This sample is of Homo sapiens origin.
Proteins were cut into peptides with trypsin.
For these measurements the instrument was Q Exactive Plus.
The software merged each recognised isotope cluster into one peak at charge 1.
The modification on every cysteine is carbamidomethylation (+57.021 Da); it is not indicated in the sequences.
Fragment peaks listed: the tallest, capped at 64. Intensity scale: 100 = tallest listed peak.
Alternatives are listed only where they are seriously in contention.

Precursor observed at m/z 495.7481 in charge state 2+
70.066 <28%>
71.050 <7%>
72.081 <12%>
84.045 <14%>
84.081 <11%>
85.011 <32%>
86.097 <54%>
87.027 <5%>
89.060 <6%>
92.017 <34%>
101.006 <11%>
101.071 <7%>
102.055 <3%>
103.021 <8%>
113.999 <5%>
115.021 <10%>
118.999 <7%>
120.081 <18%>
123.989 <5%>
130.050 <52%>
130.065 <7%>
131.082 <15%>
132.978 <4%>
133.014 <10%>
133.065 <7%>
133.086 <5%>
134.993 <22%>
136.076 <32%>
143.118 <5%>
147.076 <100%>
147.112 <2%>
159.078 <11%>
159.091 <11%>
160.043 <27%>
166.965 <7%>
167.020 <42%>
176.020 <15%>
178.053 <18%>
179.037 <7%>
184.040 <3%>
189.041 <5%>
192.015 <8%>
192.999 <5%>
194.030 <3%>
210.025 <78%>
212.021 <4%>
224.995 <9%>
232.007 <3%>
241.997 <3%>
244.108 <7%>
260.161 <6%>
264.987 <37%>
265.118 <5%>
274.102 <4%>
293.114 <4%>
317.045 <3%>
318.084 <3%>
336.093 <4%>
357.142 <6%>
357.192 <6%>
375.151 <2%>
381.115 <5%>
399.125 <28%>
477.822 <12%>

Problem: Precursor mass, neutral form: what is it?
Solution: The neutral mass is 989.482 Da, from (m/z − 1.00728) × 2.

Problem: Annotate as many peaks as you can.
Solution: Imm-Q-NH3 (84.045) | Imm-L/I (86.097) | Imm-Q (101.071) | y1-NH3 (130.050) | a2 (131.082) | y1 (147.076) | b2 (159.078) | Imm-W (159.091) | y2 (260.161) | b3 (274.102) | b4-H2O (357.142) | LWG internal (357.192) | b4 (375.151)

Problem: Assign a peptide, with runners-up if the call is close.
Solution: SADTLWGIQ
Conf.: 95%
Other possibilities: none close

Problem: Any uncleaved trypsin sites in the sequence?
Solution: None.